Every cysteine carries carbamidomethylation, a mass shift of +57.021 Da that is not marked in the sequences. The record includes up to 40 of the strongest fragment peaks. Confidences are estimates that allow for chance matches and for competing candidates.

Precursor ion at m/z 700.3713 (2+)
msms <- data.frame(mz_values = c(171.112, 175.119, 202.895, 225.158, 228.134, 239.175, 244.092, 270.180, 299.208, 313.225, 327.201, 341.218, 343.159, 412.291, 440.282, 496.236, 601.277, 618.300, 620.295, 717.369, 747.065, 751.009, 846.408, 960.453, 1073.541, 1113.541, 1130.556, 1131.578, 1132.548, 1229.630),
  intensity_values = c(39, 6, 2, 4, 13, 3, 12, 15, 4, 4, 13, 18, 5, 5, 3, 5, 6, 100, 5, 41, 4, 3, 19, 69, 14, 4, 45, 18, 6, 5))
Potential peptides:
1. VAVGINEVPSGMAR 99%
PTMs: none | Theoretical neutral mass: 1398.7289 Da | Intensity explained: 89% | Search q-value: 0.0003 | Residues whose order the peaks leave open: V1-A2, P9-A13
Annotated peaks:
171.112 → b2
175.119 → y1
228.134 → internal IN
244.092 → internal NE
270.180 → b3
299.208 → a4
327.201 → b4
341.218 → internal AVGI
343.159 → internal NEV
412.291 → a5
440.282 → b5
601.277 → y6-17
618.300 → y6
717.369 → y7
846.408 → y8
960.453 → y9
1073.541 → y10
1113.541 → y11-17
1130.556 → y11
1229.630 → y12

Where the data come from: Cleaved with trypsin. Instrument = Q Exactive.